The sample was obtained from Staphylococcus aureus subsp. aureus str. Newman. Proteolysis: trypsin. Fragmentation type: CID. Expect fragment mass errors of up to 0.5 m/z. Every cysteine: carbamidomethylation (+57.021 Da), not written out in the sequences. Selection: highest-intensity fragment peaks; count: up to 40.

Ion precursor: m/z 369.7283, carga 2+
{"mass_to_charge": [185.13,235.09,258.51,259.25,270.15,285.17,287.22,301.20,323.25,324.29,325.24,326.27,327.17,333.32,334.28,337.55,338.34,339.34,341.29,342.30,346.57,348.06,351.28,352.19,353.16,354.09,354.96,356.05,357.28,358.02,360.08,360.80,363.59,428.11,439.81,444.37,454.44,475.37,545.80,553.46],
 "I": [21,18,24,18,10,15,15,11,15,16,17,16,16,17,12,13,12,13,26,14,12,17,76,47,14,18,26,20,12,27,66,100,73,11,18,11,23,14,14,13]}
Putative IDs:
- NAVVIGR[+10.0083], 0.50
Measured neutral mass: 737.442 Da
Peaks accounted for:
185.13,y1
285.17,b3
360.80,precursor-H2O++
454.44,y4
553.46,y5